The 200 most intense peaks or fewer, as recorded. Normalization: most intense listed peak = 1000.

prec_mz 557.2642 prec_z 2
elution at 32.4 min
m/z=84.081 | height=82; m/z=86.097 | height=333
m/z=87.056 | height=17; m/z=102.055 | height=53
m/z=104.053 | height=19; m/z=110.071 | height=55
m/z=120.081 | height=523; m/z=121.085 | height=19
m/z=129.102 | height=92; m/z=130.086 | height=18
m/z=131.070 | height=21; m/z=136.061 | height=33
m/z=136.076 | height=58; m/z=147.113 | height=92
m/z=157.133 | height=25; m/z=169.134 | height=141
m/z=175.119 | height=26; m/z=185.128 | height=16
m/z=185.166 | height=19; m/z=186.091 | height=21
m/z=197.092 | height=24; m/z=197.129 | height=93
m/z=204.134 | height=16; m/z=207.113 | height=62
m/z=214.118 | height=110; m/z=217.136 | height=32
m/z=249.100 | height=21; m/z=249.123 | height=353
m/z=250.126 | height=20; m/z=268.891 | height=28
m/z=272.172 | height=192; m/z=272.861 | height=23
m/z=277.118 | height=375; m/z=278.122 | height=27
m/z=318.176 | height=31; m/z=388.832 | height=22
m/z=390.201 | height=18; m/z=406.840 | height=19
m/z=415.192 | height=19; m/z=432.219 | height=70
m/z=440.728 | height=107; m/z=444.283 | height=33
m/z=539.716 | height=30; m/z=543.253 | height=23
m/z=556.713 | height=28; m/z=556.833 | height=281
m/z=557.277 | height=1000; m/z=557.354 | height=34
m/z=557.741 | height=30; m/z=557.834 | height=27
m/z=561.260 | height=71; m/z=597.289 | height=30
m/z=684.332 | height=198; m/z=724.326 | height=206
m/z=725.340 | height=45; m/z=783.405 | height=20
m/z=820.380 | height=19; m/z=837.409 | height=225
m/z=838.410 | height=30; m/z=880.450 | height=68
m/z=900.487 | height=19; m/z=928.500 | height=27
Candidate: FEIYENNGK
Confidence: very high, 99%
Lower-ranked matches: none found
Formula: C50H72N12O17; Calculated mass: 1112.5138 Da; Intensity explained: 48%; Bond coverage: 7 of 8; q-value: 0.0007; Source protein: N-terminal acetyltransferase B complex subunit MDM20 (MDM20, Q12387); Taxon: Saccharomyces cerevisiae; Specificity: one end was not made by the enzyme; Stretches of unproven order: F1-E2
Interpreted peaks:
m/z 84.08: K-NH3 immonium
m/z 86.10: L/I immonium
m/z 87.06: N immonium
m/z 102.06: E immonium
m/z 120.08: F immonium
m/z 121.09: F immonium iso1
m/z 129.10: y1-H2O
m/z 130.09: y1-NH3
m/z 136.08: Y immonium
m/z 147.11: y1
m/z 204.13: y2
m/z 249.12: a2
m/z 250.13: a2 iso1
m/z 277.12: b2
m/z 278.12: b2 iso1
m/z 318.18: y3
m/z 390.20: b3
m/z 415.19: y4-NH3
m/z 432.22: y4
m/z 543.25: y5-H2O
m/z 561.26: y5
m/z 724.33: y6
m/z 820.38: y7-NH3
m/z 837.41: y7
m/z 838.41: y7 iso1

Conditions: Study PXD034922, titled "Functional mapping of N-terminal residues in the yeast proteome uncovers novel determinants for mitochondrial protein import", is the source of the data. The sample originates from Saccharomyces cerevisiae. Recorded for this sample: strain: BY4741; material: cells; genotype: NAT3-protein A tagged; treatment: bait Nat3p (NatB); extract: IgG affinity purification of translating ribosomes (sel-TRAP). Digestion of the proteins employed trypsin. Instrument used: Q Exactive. Fragmentation used: HCD.